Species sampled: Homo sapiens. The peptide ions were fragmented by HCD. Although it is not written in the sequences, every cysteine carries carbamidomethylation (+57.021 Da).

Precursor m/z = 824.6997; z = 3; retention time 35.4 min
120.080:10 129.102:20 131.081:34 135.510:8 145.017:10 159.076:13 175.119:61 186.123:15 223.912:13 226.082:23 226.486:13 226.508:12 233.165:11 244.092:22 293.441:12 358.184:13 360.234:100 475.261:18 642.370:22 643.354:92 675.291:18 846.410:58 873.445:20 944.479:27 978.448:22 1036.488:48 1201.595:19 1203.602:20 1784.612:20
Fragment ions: {"120.080": "imm F", "131.081": "a2", "159.076": "b2", "175.119": "y1", "186.123": "int(GK)", "226.082": "int(NE-H2O)", "244.092": "int(NE)", "360.234": "y3", "475.261": "y4", "643.354": "y6", "873.445": "y8", "944.479": "y9", "978.448": "y17++"}
Sequences that fit:
  SANEDFDFDTEEKATEPAN[+0.9840]GKR (confidence 0.90)
Modifications: deamidation on N19
Formula: C103H154N28O43
Calculated monoisotopic mass: 2471.0725 Da
Error: +1.9 ppm
Matched intensity: 59%
Cleavages seen: 8 of 21
Measured neutral mass: 2471.077 Da